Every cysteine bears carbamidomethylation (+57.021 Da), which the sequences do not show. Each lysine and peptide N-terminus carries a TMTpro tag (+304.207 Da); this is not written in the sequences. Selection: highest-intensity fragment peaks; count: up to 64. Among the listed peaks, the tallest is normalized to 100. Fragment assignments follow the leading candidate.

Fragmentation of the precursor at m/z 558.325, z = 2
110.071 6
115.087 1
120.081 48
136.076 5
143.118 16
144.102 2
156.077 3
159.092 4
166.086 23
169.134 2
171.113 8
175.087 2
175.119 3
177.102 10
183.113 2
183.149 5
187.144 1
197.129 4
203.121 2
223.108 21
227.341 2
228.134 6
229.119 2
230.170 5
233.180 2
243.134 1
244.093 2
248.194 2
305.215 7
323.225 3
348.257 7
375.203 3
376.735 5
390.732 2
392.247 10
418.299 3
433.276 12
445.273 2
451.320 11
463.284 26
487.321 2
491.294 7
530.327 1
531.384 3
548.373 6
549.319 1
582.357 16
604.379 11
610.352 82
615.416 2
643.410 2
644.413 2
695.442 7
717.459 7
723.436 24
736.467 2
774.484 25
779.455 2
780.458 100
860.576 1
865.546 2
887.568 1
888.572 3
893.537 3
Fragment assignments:
166.086: y1
223.108: y2
392.247: b1
463.284: b2
610.352: b3
723.436: b4
780.458: b5
893.537: b6
375.203: y4-H2O
445.273: b2-H2O
582.357: a3
695.442: a4
865.546: a6
549.319: prec-H2O 2+
143.118: internal IG-CO
171.113: internal IG
228.134: internal GIG
120.081: imm(F)
305.215: tag ion
Candidate sequences:
* SAFIGIGF: 0.99
Modified residues: only the fixed ones; Formula: C48[13C]7H83N9[15N]2O13; Theoretical neutral mass: 1114.6347 Da; Matched intensity: 68%; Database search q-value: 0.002; Organism: Rattus norvegicus; Neutral mass: 1114.635 Da; Specificity: one end was not made by the enzyme; Stretches of unproven order: none

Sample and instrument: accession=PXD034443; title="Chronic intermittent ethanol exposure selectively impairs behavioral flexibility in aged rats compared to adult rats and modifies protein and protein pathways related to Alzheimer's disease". Taxon: Rattus norvegicus. Sample conditions: material: hippocampus; time: young adult (8 weeks old at start); tmt mix: ethanol gavage and water gavage rats; fraction: 15. Cleaved with trypsin. The mass spectrometer used for acquisition was Q Exactive HF.